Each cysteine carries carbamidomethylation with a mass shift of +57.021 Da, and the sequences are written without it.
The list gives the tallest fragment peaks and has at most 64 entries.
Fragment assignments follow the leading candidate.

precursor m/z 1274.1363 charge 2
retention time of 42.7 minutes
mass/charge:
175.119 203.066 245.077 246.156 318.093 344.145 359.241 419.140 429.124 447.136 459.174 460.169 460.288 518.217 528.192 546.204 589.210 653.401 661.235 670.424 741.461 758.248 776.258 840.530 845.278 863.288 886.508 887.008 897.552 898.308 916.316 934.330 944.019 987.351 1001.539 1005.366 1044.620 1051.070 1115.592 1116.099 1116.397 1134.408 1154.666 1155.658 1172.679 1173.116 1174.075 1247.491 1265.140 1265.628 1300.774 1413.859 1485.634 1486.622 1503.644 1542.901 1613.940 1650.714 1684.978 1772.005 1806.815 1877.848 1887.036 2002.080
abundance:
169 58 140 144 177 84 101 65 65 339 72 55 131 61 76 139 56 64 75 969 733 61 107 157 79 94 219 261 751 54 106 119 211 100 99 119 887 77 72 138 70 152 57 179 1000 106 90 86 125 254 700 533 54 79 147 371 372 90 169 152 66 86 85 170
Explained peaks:
175.119 → y1 +R
246.156 → y2 +A
359.241 → y3 +I
460.288 → y4 +T
670.424 → y6 +PL
741.461 → y7 +A
840.530 → y8 +V
897.552 → y9 +G
1044.620 → y10 +F
1172.679 → y11 +Q
1300.774 → y12 +K
1413.859 → y13 +L
1542.901 → y14 +E
1613.940 → y15 +A
1684.978 → y16 +A
1772.005 → y17 +S
886.508 → y17^2+
1887.036 → y18 +D
944.019 → y18^2+
1001.539 → y19^2+ +D
1051.070 → y20^2+ +V
1115.592 → y21^2+ +E
203.066 → b2 +SD
318.093 → b3 +D
447.136 → b4 +E
546.204 → b5 +V
661.235 → b6 +D
776.258 → b7 +D
863.288 → b8 +S
934.330 → b9 +A
1005.366 → b10 +A
1134.408 → b11 +E
1247.491 → b12 +L
1503.644 → b14 +KQ
1650.714 → b15 +F
1806.815 → b17 +GV
1877.848 → b18 +A
653.401 → y6-NH3
1154.666 → y11-H2O
1155.658 → y11-NH3
429.124 → b4-H2O
528.192 → b5-H2O
758.248 → b7-H2O
845.278 → b8-H2O
916.316 → b9-H2O
987.351 → b10-H2O
1116.397 → b11-H2O
1485.634 → b14-H2O
1486.622 → b14-NH3
419.140 → a4
1265.628 → p-NH3^2+
245.077 → DE internal
344.145 → DEV internal
459.174 → DDEV internal
887.008 → y17^2+ iso1
1116.099 → y21^2+ iso1
Plausible peptides:
1. SDDEVDDSAAELKQFGVAPLTIAR, firm, 99%
Elemental formula: C109H175N29O41 | Share of listed intensity explained: 94% | Bonds covered: 21 of 23 | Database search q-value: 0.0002

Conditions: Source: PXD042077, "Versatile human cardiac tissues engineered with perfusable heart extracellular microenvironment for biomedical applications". Sample source (organism): Sus scrofa domesticus. Recorded for this sample: material: decellularized heart extracellular matrix hydrogel. The enzyme used for digestion was trypsin. Setup: Q Exactive HF, HCD.